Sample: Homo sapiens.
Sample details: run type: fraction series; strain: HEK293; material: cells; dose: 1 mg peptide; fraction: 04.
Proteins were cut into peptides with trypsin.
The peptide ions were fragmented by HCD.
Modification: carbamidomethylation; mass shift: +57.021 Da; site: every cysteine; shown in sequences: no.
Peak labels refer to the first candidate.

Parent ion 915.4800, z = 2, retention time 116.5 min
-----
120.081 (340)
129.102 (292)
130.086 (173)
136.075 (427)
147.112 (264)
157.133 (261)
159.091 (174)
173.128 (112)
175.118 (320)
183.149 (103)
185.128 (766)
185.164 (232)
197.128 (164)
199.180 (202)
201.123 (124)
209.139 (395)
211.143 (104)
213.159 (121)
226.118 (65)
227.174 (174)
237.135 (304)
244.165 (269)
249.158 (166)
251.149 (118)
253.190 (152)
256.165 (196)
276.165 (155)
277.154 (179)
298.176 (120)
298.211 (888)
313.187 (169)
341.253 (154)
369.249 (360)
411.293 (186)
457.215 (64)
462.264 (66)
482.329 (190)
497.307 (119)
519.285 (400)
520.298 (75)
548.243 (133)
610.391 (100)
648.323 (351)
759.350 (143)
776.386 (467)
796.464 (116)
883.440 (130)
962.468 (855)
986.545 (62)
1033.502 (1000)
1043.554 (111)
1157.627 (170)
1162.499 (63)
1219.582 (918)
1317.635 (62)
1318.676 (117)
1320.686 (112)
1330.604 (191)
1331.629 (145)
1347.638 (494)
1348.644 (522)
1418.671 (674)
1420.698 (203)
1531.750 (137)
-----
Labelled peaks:
175.118,y1
276.165,y2
462.264,y4
519.285,y5
648.323,y6
776.386,y7
962.468,y8
1033.502,y9
1219.582,y10
1347.638,y11
1418.671,y12
1531.750,y13
185.128,b2
298.211,b3
411.293,b4
482.329,b5
610.391,b6
796.464,b7
759.350,y7-NH3
1330.604,y11-NH3
157.133,a2
173.128,internal VT-CO
199.180,internal LL-CO
201.123,internal VT
227.174,internal LL
313.187,internal LAQ
457.215,internal AQWA
159.091,Imm-W
1348.644,y11 isotope
Best candidate: ALLLAQWAWQEGSVTR isolated at M+1, probability 0.90
PTMs: none; Elemental formula: C84H129N23O23; Theoretical neutral mass: 1827.9632 Da; Matched intensity: 62%; Bond coverage: 13 of 15; Source protein: Transducin beta-like protein 3 (TBL3, Q12788); Location: 87-102; Observed mass: 1828.945 Da (M+1 peak); Order not shown by the fragments: A1-L2, S13-V14